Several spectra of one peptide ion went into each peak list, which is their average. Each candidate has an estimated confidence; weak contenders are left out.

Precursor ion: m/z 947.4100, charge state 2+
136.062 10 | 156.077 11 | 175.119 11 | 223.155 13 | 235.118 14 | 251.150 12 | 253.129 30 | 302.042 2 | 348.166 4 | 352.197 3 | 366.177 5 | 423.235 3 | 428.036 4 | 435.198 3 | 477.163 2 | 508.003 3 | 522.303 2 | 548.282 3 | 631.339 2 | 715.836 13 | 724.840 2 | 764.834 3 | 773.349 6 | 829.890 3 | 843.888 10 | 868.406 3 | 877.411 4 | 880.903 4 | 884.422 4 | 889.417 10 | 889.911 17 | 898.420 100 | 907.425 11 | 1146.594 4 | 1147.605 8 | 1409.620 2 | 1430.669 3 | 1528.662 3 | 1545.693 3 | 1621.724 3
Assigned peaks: 175.119 -> y1 | 223.155 -> a2 | 251.150 -> b2 | 348.166 -> b3-H2O | 366.177 -> b3 | 435.198 -> b4-H3PO4 | 548.282 -> b5-H3PO4 | 631.339 -> y4 | 715.836 -> y11-H3PO4 2+ | 764.834 -> y11 2+ | 773.349 -> y12-H3PO4 2+ | 829.890 -> y13-H3PO4 2+ | 889.417 -> y6 | 898.420 -> parent-H3PO4 2+ | 907.425 -> b8-H3PO4 | 1430.669 -> y11-H3PO4 | 1528.662 -> y11 | 1545.693 -> y12-H3PO4 | 1621.724 -> b13-H3PO4
Match: HIDS[+79.9663]LTEEEENWRR (favoured); else HIDSLT[+79.9663]EEEENWRR (outside chance)
From protein: Probable phosphoglycerate mutase GpmB (gpmB, P0A7A2) | Protein positions: 92-105

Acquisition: The sample material stems from Escherichia coli. Fragmentation was done with HCD.